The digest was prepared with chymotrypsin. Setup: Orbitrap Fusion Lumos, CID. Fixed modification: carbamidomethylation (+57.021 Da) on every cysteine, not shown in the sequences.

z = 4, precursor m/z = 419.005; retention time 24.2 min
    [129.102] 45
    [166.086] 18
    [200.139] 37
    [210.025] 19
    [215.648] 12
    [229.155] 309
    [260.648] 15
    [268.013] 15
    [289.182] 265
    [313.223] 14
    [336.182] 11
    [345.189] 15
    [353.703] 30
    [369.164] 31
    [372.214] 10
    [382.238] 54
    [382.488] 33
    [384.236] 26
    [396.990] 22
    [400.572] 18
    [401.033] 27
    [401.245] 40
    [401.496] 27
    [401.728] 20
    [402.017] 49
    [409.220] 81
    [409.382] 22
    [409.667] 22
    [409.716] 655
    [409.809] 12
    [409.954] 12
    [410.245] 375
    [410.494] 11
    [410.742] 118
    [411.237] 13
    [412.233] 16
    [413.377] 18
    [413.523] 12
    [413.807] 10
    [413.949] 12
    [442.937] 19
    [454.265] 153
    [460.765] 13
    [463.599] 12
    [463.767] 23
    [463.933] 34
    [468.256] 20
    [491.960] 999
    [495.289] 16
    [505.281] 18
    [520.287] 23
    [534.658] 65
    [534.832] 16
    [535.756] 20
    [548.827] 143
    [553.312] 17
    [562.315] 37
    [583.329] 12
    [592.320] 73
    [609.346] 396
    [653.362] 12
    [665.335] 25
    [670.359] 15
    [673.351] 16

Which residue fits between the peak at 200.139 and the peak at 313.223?
The observed gap, 113.084, agrees with the residue mass of leucine or isoleucine (L/I), 113.084.

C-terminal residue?
F, phenylalanine.

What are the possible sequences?
AKIVRGIATGEVRRF
Match confidence: 99%

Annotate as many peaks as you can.
y1 (166.086), b2 (200.139), y4^2+ (289.182), b3 (313.223), y5-NH3^2+ (345.189), y5^2+ (353.703), y14^4+ (401.245), y14^4+ iso1 (401.496), y12^3+ (454.265), y8^2+ (468.256), y13^3+ (491.960), y14^3+ (534.658), b11^2+ (548.827), y10^2+ (553.312)